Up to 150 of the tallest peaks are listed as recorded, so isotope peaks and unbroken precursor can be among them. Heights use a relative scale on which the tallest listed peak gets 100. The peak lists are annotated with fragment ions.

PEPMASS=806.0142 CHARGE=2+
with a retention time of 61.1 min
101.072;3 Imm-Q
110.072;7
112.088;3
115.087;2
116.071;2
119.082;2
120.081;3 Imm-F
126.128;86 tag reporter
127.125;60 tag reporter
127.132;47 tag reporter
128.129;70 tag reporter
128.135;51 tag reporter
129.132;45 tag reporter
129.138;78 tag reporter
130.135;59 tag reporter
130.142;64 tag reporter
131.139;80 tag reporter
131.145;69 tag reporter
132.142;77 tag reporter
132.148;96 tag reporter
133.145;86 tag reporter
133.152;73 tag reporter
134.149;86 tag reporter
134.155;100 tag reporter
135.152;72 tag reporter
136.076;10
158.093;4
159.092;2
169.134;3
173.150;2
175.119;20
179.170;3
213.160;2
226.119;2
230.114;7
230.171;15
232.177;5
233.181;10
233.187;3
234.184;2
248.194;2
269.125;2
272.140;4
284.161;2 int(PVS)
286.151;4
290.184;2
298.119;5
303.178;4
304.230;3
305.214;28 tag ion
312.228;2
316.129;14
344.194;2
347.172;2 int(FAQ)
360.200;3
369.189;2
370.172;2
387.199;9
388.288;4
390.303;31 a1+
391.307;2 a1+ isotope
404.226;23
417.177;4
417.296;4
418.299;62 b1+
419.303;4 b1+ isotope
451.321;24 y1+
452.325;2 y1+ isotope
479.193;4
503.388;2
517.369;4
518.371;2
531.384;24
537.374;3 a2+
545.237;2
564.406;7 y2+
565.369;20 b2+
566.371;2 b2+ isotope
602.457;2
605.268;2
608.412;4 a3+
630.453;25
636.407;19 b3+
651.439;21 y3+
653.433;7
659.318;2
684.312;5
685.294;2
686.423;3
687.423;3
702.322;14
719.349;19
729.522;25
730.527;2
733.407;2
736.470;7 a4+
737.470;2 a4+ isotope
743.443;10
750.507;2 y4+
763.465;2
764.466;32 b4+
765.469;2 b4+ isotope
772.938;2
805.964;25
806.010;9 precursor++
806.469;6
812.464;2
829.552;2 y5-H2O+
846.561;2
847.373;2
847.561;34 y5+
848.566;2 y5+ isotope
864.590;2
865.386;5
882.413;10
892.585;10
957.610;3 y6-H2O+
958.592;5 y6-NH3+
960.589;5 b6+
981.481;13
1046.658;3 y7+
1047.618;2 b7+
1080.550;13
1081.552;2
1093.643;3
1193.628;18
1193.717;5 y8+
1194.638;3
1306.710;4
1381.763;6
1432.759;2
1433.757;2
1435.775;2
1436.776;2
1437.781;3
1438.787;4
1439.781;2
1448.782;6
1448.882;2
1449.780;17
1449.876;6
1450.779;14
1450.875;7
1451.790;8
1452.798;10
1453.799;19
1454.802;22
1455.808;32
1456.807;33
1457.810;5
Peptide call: (tmtpro)-IFAQPVSLK(tmtpro) - almost certain, 99%
Chemical formula: C64[13C]14H129N13[15N]4O18
Calculated mass: 1610.0053 Da
Precursor error: +5.3 ppm
Intensity explained: 71%
Protein match: Bromodomain-containing protein 1 (Brd1, G5E8P1)

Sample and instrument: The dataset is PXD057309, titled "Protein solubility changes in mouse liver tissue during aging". Source organism: Mus musculus. Conditions of this sample: run type: fraction series; material: liver; fraction: 15. Enzyme used for proteolysis: trypsin. The instrument in this experiment was Orbitrap Exploris 480; ions were fragmented by HCD.